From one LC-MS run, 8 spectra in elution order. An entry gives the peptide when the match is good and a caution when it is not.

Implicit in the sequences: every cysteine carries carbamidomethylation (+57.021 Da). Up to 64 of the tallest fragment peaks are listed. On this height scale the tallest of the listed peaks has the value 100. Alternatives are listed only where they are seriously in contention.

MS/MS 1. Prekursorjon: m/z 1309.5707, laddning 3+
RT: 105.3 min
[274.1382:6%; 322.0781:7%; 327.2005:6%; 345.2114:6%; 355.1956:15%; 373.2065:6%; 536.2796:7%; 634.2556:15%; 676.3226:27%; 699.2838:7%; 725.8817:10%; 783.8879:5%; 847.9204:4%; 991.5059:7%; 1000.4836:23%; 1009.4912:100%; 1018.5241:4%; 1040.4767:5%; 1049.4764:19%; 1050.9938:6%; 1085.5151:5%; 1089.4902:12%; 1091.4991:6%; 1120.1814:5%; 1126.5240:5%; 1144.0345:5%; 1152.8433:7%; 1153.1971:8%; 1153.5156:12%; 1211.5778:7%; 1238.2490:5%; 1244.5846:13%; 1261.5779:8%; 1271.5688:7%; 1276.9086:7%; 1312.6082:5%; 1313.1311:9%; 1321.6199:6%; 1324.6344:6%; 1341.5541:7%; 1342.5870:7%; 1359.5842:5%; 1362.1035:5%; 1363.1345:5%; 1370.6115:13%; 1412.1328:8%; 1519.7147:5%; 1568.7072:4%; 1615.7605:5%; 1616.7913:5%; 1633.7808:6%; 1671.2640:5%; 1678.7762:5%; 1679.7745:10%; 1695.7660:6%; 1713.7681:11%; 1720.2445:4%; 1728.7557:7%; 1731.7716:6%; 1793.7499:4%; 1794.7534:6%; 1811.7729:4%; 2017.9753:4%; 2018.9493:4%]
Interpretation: ATTVPGS[+79.9663]PSKT[+79.9663]PEEVST[+79.9663]PPEEDRLYLQTPTSSER
P(correct): 80%
Close rivals: ATTVPGS[+79.9663]PSKT[+79.9663]PEEVS[+79.9663]TPPEEDRLYLQTPTSSER (5%)
Fragment ions, taking the likeliest candidate: 676.3226 -> y6 | 1018.5241 -> y9 | 725.8817 -> y12++ | 847.9204 -> y14++ | 2017.9753 -> y17 | 1009.4912 -> y17++ | 1370.6115 -> y23++ | 274.1382 -> b3 | 373.2065 -> b4 | 1000.4836 -> y17-H2O++ | 1321.6199 -> y23-H3PO4++ | 1362.1035 -> y23-NH3++ | 1412.1328 -> y24-H3PO4++ | 1728.7557 -> y30-H3PO4++ | 355.1956 -> b4-H2O | 1089.4902 -> b11-H3PO4 | 634.2556 -> b12-NH3++ | 345.2114 -> a4 | 1276.9086 -> p-H3PO4+++ | 322.0781 -> int. PGS[+79.9663]

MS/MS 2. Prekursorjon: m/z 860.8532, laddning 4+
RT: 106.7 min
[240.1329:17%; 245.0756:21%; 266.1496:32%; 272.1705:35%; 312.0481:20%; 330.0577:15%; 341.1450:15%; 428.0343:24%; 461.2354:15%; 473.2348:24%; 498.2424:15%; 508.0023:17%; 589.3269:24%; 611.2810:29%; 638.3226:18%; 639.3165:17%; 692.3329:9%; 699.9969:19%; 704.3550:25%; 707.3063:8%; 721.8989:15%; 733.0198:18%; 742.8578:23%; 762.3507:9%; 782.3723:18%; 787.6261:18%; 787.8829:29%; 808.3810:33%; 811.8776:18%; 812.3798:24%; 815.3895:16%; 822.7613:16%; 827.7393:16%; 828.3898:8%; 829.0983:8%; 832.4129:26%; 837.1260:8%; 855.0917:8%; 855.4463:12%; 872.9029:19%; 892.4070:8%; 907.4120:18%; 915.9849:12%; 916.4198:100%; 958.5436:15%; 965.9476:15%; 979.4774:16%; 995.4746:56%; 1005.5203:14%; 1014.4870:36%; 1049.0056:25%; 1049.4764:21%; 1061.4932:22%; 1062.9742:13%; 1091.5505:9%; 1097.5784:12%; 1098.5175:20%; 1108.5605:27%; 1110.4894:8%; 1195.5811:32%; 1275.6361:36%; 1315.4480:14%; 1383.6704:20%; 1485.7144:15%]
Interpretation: SEKQS[+79.9663]S[+79.9663]PDQVS[+79.9663]PVSEMTSTSLYQDKQEGK
P(correct): 75%
Close rivals: S[+79.9663]EKQSS[+79.9663]PDQVS[+79.9663]PVSEMTSTSLYQDKQEGK (10%)
Fragment ions, taking the likeliest candidate: 461.2354 -> y4 | 589.3269 -> y5 | 704.3550 -> y6 | 832.4129 -> y7 | 995.4746 -> y8 | 498.2424 -> y8++ | 1108.5605 -> y9 | 1195.5811 -> y10 | 1383.6704 -> y12 | 692.3329 -> y12++ | 742.8578 -> y13++ | 808.3810 -> y14++ | 872.9029 -> y15++ | 916.4198 -> y16++ | 611.2810 -> y16+++ | 965.9476 -> y17++ | 1014.4870 -> y18++ | 473.2348 -> b4 | 815.3895 -> y7-NH3 | 907.4120 -> y16-H2O++ | 1098.5175 -> y20-H3PO4++ | 1315.4480 -> b11-H3PO4 | 341.1450 -> int. PDQ

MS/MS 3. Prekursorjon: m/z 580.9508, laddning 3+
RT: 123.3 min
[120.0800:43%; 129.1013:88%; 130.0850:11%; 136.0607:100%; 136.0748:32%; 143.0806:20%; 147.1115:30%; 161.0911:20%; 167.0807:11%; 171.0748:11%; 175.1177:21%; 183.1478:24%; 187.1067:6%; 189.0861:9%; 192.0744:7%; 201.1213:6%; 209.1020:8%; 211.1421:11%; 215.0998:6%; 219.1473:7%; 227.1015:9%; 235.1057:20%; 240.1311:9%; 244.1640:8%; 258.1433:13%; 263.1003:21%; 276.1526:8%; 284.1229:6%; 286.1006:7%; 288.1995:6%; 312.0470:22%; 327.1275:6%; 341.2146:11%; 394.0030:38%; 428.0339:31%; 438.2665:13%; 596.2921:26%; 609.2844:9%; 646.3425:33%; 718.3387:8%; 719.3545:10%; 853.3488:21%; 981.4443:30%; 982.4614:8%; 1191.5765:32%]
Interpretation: STDFVPIKEDFGQ[+0.9840]EK
P(correct): 95%
Fragment ions: 147.1115 -> y1 | 276.1526 -> y2 | 609.2844 -> y5 | 853.3488 -> y7 | 981.4443 -> y8 | 1191.5765 -> y10 | 596.2921 -> y10++ | 719.3545 -> y12++ | 189.0861 -> b2 | 129.1013 -> y1-H2O | 130.0850 -> y1-NH3 | 258.1433 -> y2-H2O | 171.0748 -> b2-H2O | 286.1006 -> b3-H2O | 161.0911 -> a2 | 120.0800 -> imm. F

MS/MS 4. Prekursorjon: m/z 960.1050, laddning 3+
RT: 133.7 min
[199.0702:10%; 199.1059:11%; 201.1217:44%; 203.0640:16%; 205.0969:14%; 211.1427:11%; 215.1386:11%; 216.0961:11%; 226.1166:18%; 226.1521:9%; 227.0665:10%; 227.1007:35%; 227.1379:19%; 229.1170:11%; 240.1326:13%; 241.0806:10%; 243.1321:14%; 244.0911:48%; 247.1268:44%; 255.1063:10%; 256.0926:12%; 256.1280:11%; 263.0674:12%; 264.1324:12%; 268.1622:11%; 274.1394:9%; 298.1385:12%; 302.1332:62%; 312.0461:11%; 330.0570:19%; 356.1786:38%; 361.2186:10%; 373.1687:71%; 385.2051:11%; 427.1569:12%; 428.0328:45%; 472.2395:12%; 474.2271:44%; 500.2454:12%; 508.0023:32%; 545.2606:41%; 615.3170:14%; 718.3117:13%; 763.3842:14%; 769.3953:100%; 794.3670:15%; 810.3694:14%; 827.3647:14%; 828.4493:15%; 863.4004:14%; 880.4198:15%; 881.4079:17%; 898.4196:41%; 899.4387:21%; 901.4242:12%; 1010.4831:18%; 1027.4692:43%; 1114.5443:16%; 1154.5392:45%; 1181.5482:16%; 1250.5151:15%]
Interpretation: SDVAVPLTLHGYS[+79.9663]DLDSEEPGPGGAASR at M+1
P(correct): 50%
Close rivals: SDVAVPLT[+79.9663]LHGYSDLDSEEPGPGGAASR at M+1 (30%); SDVAVPLTLHGYSDLDS[+79.9663]EEPGPGGAASR at M+1 (10%)
Fragment ions, taking the likeliest candidate: 615.3170 -> y7 | 769.3953 -> y9 | 385.2051 -> y9++ | 898.4196 -> y10 | 1027.4692 -> y11 | 203.0640 -> b2 | 302.1332 -> b3 | 373.1687 -> b4 | 472.2395 -> b5 | 500.2454 -> y6-H2O | 880.4198 -> y10-H2O | 881.4079 -> y10-NH3 | 1154.5392 -> y23-H3PO4++ | 274.1394 -> a3 | 268.1622 -> int. AVP

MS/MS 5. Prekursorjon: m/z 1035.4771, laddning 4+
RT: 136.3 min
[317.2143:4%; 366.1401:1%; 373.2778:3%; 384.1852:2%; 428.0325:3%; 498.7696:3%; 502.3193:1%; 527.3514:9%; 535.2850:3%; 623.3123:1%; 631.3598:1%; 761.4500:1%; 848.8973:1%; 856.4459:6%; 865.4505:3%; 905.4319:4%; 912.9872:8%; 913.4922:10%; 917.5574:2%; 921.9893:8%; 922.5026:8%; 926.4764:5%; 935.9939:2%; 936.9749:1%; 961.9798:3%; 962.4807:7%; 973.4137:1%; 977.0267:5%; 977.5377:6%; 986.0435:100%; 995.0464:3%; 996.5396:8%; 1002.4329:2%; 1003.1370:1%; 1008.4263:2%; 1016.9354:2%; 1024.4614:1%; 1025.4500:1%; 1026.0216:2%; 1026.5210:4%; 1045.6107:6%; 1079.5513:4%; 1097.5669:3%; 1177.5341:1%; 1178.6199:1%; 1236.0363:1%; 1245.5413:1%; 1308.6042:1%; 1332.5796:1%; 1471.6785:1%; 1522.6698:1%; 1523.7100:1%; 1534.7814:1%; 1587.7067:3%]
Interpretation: KHEEVSQFKEEGDASEDSPLSSASSQAVT[+79.9663]PDEQPILGK at M+2
P(correct): 30%
Close rivals: KHEEVSQFKEEGDASEDSPLSSASS[+79.9663]QAVTPDEQPILGK at M+2 (5%); KHEEVSQFKEEGDASEDS[+79.9663]PLSSASSQAVTPDEQPILGK at M+2 (5%); KHEEVSQFKEEGDASEDSPLSSAS[+79.9663]SQAVTPDEQPILGK at M+2 (5%)
Fragment ions, taking the likeliest candidate: 317.2143 -> y3 | 527.3514 -> y5 | 996.5396 -> y9 | 498.7696 -> y9++ | 1177.5341 -> y10 | 623.3123 -> b5 | 973.4137 -> b17++ | 1016.9354 -> b18++ | 1079.5513 -> y10-H3PO4 | 1178.6199 -> y11-H3PO4 | 1008.4263 -> b18-NH3++ | 1236.0363 -> b23-NH3++ | 1471.6785 -> b28-H2O++

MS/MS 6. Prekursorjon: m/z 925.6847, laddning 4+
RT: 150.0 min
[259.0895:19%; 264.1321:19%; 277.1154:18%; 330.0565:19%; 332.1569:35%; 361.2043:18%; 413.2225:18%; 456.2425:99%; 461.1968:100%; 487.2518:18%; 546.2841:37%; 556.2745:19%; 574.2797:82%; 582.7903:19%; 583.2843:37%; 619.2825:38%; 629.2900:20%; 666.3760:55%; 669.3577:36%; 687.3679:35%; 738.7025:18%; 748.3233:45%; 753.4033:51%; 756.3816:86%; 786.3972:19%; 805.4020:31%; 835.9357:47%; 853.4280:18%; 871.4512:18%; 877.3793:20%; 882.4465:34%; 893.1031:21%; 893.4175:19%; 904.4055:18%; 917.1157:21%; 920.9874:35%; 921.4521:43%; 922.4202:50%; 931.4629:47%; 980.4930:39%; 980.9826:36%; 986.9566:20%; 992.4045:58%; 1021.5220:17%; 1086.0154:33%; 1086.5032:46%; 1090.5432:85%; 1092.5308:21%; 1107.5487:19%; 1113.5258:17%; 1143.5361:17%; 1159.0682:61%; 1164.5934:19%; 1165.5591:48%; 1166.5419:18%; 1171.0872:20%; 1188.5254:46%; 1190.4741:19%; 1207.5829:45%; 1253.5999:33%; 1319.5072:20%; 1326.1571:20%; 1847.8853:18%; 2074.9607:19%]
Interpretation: SPFEIIS[+79.9663]PPAS[+79.9663]PPEMVGQRVPSAPGQESPIPDPK at M+1
P(correct): 45%
Close rivals: SPFEIISPPAS[+79.9663]PPEMVGQRVPS[+79.9663]APGQ[+0.9840]ESPIPDPK (20%); SPFEIISPPAS[+79.9663]PPEMVGQRVPS[+79.9663]APGQESPIPDPK at M+1 (15%); SPFEIIS[+79.9663]PPASPPEMVGQRVPS[+79.9663]APGQESPIPDPK at M+1 (5%)
Fragment ions, taking the likeliest candidate: 456.2425 -> y4 | 666.3760 -> y6 | 753.4033 -> y7 | 882.4465 -> y8 | 1164.5934 -> y11 | 582.7903 -> y11++ | 332.1569 -> b3 | 461.1968 -> b4 | 574.2797 -> b5 | 687.3679 -> b6 | 556.2745 -> b5-H2O | 669.3577 -> b6-H2O | 756.3816 -> b7-H3PO4 | 853.4280 -> b8-H3PO4 | 1021.5220 -> b10-H3PO4 | 1188.5254 -> b11-H3PO4 | 546.2841 -> a5 | 487.2518 -> int. PFEI

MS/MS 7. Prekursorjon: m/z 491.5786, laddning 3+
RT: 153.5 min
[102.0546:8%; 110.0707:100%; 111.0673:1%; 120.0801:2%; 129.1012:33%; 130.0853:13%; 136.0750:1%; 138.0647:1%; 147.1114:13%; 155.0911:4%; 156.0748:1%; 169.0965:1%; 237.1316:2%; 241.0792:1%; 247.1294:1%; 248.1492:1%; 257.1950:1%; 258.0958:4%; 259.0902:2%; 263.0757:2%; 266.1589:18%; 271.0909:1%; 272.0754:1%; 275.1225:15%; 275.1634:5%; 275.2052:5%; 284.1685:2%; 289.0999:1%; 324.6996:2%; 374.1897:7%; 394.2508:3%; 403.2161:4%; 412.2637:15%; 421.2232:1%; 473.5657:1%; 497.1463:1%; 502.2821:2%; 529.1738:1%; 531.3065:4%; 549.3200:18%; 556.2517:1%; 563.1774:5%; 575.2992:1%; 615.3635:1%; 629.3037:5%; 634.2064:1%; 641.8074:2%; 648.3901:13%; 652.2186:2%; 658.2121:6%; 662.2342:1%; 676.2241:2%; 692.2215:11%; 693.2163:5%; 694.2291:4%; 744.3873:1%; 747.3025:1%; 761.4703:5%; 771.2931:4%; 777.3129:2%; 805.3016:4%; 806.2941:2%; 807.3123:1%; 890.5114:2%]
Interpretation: ANNFS[+79.9663]PLVTSTLK at M+1
P(correct): 60%
Fragment ions: 147.1114 -> y1 | 549.3200 -> y5 | 275.1634 -> y5++ | 648.3901 -> y6 | 324.6996 -> y6++ | 761.4703 -> y7 | 129.1012 -> y1-H2O | 130.0853 -> y1-NH3 | 531.3065 -> y5-H2O | 266.1589 -> y5-H2O++ | 403.2161 -> int. TSTL | 120.0801 -> imm. F

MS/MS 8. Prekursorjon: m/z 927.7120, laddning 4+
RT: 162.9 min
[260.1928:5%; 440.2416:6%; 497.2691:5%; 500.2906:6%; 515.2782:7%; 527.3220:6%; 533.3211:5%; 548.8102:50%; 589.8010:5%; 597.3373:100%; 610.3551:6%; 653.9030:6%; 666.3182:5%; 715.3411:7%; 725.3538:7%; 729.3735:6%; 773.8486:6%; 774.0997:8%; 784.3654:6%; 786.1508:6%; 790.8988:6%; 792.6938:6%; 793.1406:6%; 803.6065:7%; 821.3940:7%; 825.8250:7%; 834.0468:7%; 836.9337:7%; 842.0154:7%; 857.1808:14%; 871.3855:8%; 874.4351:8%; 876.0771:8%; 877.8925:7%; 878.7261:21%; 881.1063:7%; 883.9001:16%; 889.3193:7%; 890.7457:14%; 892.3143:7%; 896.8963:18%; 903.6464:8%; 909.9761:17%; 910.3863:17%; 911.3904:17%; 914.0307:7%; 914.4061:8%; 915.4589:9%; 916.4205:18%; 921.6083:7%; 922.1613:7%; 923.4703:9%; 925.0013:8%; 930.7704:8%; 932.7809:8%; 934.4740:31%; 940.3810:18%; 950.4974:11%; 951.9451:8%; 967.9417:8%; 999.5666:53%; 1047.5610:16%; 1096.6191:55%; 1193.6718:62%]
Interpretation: EVGSLKDMS[+79.9663]PLSETEMALGKDLTPPPETEVALIK at M+2
P(correct): 45%
Close rivals: EVGS[+79.9663]LKDMSPLSETEMALGKDLTPPPETEVALIK at M+2 (10%)
Fragment ions, taking the likeliest candidate: 260.1928 -> y2 | 999.5666 -> y9 | 500.2906 -> y9++ | 1096.6191 -> y10 | 548.8102 -> y10++ | 1193.6718 -> y11 | 597.3373 -> y11++ | 729.3735 -> b7

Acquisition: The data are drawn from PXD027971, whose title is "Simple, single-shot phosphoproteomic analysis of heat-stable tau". The study covers Macaca mulatta and Rattus norvegicus. Recorded for this sample: material: dorsolateral prefrontal cortex; time: 28.6 years of age; age group: aged; extract: heat-stable fraction, TiO2 phosphopeptide enrichment. The enzyme used for digestion was trypsin. Spectra were acquired on Q Exactive.